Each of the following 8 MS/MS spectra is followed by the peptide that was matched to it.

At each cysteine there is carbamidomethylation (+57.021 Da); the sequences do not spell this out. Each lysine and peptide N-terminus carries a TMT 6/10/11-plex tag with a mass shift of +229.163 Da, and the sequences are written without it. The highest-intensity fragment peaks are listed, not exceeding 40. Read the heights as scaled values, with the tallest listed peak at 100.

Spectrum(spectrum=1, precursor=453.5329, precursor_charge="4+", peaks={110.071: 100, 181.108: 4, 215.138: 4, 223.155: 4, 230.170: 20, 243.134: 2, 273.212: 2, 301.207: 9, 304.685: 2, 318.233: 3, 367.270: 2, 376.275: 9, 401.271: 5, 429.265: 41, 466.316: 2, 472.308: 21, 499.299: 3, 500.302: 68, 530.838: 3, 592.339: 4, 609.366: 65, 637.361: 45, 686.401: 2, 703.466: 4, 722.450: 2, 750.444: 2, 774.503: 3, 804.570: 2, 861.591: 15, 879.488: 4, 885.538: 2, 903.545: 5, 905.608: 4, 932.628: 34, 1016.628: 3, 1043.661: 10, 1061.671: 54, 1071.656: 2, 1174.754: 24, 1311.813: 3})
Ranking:
1. AQAHIEAGAKK: 0.99
Chemical formula: C72[13C]12H142N19[15N]3O21 | Calculated monoisotopic mass: 1810.1034 Da | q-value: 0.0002 | Measured neutral mass: 1810.102 Da
Peak annotations:
110.071	immonium H
215.138	internal IE-CO
230.170	cleaved tag
243.134	internal IE
273.212	a1
301.207	b1
367.270	y2^2
376.275	y1
401.271	a2
429.265	b2
472.308	a3
500.302	b3
609.366	a4
637.361	b4
722.450	a5
750.444	b5
804.570	y3
861.591	y4
879.488	b6
932.628	y5
1043.661	y6-H2O
1061.671	y6
1174.754	y7
1311.813	y8

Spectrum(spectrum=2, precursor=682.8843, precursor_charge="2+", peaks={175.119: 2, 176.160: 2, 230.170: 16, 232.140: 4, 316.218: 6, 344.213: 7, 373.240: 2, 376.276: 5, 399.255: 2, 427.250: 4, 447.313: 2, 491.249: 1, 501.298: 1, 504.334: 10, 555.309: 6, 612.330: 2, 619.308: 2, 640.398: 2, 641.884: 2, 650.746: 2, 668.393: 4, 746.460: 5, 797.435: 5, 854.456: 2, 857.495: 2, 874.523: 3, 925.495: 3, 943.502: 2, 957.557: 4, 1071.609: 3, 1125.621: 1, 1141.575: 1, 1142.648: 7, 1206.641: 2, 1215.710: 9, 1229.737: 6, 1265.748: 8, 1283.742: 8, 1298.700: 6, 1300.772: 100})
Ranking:
1. NM[Oxidation]QIEGAK: 0.99
Chemical formula: C52[13C]8H103N13[15N]2O18S | Calculated monoisotopic mass: 1363.7535 Da | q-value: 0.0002 | Measured neutral mass: 1363.754 Da
Peak annotations:
230.170	cleaved tag
316.218	a1
344.213	b1
376.276	y1
427.250	b2-CH4SO
447.313	y2
491.249	b2
504.334	y3
555.309	b3-CH4SO
619.308	b3
668.393	b4-CH4SO
746.460	y5
797.435	b5-CH4SO
854.456	b6-CH4SO
857.495	y6-NH3
874.523	y6
925.495	b7-CH4SO
957.557	y7-CH4SO

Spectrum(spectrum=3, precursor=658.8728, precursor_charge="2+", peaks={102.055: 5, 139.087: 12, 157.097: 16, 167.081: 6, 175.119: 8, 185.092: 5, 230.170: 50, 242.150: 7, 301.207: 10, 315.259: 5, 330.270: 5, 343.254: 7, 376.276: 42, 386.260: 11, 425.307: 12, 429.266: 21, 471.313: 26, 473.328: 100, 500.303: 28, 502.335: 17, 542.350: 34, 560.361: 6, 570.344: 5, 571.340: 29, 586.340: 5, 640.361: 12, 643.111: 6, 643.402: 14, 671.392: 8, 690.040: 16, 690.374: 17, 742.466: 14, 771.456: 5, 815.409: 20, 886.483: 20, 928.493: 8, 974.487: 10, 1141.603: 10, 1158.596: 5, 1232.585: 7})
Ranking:
1. IGGENDLLTR: 0.90
Chemical formula: C53[13C]4H98N15[15N]O19 | Calculated monoisotopic mass: 1315.7299 Da | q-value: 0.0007 | Measured neutral mass: 1315.731 Da
Peak annotations:
102.055	immonium E
175.119	y1
230.170	cleaved tag
315.259	a1
343.254	b1
502.335	y4
586.340	b4
815.409	b6
928.493	b7
974.487	y9

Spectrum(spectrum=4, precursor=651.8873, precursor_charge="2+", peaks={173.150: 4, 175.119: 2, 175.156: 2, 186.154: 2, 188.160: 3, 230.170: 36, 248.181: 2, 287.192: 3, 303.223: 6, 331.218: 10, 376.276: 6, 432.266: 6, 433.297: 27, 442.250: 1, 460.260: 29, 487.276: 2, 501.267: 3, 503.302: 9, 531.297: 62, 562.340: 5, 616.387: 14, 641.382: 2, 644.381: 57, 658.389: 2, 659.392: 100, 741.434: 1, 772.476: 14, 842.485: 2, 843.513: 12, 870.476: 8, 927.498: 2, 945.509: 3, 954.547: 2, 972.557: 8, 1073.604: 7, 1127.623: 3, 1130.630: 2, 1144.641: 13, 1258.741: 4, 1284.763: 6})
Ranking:
1. TEALPEGK: 0.99
Chemical formula: C52[13C]8H101N11[15N]2O18 | Calculated monoisotopic mass: 1301.7597 Da | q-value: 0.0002 | Measured neutral mass: 1301.760 Da
Peak annotations:
230.170	cleaved tag
303.223	a1
331.218	b1
376.276	y1
432.266	a2
433.297	y2
442.250	b2-H2O
460.260	b2
503.302	a3
531.297	b3
562.340	y3
616.387	a4
641.382	y4-H2O
644.381	b4
659.392	y4
741.434	b5
772.476	y5
842.485	a6
843.513	y6
870.476	b6
927.498	b7
954.547	y7-H2O
972.557	y7

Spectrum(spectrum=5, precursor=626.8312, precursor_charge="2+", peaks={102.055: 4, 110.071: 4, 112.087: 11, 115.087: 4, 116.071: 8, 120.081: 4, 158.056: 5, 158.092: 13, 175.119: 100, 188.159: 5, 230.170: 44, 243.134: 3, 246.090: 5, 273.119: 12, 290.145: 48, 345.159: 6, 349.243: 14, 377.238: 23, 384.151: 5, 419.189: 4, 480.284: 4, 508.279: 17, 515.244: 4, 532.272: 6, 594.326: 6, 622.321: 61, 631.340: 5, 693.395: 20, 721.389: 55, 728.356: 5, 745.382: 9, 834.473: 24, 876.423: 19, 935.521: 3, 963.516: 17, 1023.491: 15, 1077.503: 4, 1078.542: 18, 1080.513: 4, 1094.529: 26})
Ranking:
1. FMNVLEDR: 0.99
Chemical formula: C52[13C]4H90N13[15N]O16S | Calculated monoisotopic mass: 1251.6484 Da | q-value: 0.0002 | Measured neutral mass: 1251.648 Da
Peak annotations:
102.055	immonium E
112.087	immonium R-NH3
120.081	immonium F
158.092	y1-NH3
175.119	y1
230.170	cleaved tag
243.134	internal LE
246.090	internal MN
273.119	y2-NH3
290.145	y2
345.159	internal MNV
349.243	a1
377.238	b1
419.189	y3
480.284	a2
508.279	b2
515.244	y4-NH3
532.272	y4
594.326	a3
622.321	b3
631.340	y5
693.395	a4
721.389	b4
728.356	y6-NH3
745.382	y6
834.473	b5
876.423	y7
935.521	a6
963.516	b6
1078.542	b7

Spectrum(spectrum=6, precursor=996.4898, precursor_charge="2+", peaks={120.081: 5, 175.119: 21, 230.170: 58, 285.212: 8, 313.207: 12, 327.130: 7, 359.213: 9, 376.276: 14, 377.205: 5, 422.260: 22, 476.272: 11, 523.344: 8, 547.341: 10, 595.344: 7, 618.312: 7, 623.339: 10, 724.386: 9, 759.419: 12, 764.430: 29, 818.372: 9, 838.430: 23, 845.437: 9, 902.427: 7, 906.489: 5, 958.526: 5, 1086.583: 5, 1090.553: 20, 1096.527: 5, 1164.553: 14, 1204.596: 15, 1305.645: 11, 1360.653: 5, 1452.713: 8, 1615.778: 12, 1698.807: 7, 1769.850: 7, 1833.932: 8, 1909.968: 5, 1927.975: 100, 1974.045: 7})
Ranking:
1. M[Oxidation]YFTNPNDLTFVER: 0.99
Chemical formula: C87[13C]4H135N20[15N]O27S | Calculated monoisotopic mass: 1990.9662 Da | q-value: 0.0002 | Measured neutral mass: 1990.965 Da
Peak annotations:
120.081	immonium F
175.119	y1
230.170	cleaved tag
327.130	internal PND
377.205	b1
476.272	b2-CH4SO
623.339	b3-CH4SO
724.386	b4-CH4SO
764.430	y6
838.430	b5-CH4SO
902.427	b5
1090.553	y9
1164.553	b8-CH4SO
1204.596	y10
1305.645	y11
1452.713	y12
1615.778	y13

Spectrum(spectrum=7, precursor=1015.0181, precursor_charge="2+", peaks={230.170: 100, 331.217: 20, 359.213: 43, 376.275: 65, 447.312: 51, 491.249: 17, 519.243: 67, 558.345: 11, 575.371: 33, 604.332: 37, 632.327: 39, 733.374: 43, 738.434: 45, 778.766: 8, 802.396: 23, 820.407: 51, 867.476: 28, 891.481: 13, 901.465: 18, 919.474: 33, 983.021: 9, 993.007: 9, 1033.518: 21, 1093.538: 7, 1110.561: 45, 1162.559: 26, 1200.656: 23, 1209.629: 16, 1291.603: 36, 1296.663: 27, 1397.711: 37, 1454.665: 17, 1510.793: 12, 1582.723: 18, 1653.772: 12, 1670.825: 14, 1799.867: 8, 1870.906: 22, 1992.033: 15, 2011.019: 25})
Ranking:
1. ECITSVNEEYQAK: 0.99
Chemical formula: C81[13C]8H143N19[15N]2O30S | Calculated monoisotopic mass: 2028.0240 Da | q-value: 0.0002 | Measured neutral mass: 2028.022 Da
Peak annotations:
230.170	cleaved tag
331.217	a1
359.213	b1
376.275	y1
447.312	y2
491.249	a2
519.243	b2
558.345	y3-NH3
575.371	y3
604.332	a3
632.327	b3
733.374	b4
738.434	y4
802.396	b5-H2O
820.407	b5
867.476	y5
891.481	a6
901.465	b6-H2O
919.474	b6
1033.518	b7
1093.538	y7-NH3
1110.561	y7
1162.559	b8
1209.629	y8
1291.603	b9
1296.663	y9
1397.711	y10
1454.665	b10
1510.793	y11
1582.723	b11
1653.772	b12
1670.825	y12

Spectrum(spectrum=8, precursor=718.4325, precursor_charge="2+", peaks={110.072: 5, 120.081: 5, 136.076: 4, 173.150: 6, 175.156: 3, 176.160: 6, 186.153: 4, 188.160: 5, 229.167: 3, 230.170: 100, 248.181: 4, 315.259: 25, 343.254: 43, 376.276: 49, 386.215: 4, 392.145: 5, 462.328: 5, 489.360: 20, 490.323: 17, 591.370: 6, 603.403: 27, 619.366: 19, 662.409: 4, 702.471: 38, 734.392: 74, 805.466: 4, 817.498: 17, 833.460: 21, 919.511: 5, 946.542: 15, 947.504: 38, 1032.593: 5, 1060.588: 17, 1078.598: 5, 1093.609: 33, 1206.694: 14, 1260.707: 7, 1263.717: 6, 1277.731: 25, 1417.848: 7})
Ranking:
1. LFEDVNIK: 0.99
Chemical formula: C61[13C]8H112N12[15N]2O18 | Calculated monoisotopic mass: 1434.8488 Da | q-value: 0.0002 | Measured neutral mass: 1434.850 Da
Peak annotations:
120.081	immonium F
230.170	cleaved tag
315.259	a1
343.254	b1
376.276	y1
392.145	internal FED
462.328	a2
489.360	y2
490.323	b2
591.370	a3
603.403	y3
619.366	b3
702.471	y4
734.392	b4
805.466	a5
817.498	y5
833.460	b5
919.511	a6
946.542	y6
947.504	b6
1032.593	a7
1060.588	b7
1093.609	y7

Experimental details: Source organism: Staphylococcus aureus. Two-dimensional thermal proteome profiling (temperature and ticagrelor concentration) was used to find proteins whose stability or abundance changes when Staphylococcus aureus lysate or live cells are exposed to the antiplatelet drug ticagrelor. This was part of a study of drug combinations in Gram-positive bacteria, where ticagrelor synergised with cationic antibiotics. Cells or lysate treated with ticagrelor doses, heated across a temperature range; soluble protein collected, processed by modified SP3, trypsin-digested, TMT-labelled, analysed by shotgun LC-MS/MS on a Q Exactive Orbitrap. enzyme=trypsin. Instrument | Q Exactive.